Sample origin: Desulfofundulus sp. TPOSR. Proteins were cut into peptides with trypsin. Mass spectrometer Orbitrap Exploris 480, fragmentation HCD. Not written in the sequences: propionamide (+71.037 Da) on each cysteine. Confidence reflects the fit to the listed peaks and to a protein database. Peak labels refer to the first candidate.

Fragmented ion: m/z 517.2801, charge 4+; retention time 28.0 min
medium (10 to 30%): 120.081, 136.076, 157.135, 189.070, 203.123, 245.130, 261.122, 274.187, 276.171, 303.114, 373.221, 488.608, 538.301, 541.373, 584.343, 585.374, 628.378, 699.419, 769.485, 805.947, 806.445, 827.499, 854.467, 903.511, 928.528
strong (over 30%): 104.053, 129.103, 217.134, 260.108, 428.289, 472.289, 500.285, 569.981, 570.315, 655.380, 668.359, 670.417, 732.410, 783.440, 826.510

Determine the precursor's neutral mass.
The value is 2065.091 Da, the product of (m/z − 1.00728) and 4.

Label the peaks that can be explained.
104.053 → immonium M
120.081 → immonium F
136.076 → immonium Y
189.070 → internal-GM
217.134 → internal-PF-28
245.130 → internal-PF
260.108 → b3
261.122 → internal-PY
274.187 → y2
276.171 → internal-FK
488.608 → y13^3+
500.285 → y4
538.301 → y10^2+
569.981 → y15^3+
570.315 → y15^3+ iso1
628.378 → y5
668.359 → y12^2+
699.419 → y6
732.410 → y13^2+
805.947 → y14^2+
806.445 → y14^2+ iso1
854.467 → y15^2+
928.528 → y9

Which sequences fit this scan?
AGMVPFKPYFTGAAKPEVR
Conf.: 99%

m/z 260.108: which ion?
m/z 260.108 represents b3, namely the first 3 residues (AGM), charge 1+.

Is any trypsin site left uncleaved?
Zero missed sites.

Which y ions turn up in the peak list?
y2, y4, y5, y6, y9, y10, y12, y13, y14 and y15.

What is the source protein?
Alanine--tRNA ligase (alaS, A0A1M6ID53, Desulfofundulus thermosubterraneus), residues 40 to 58.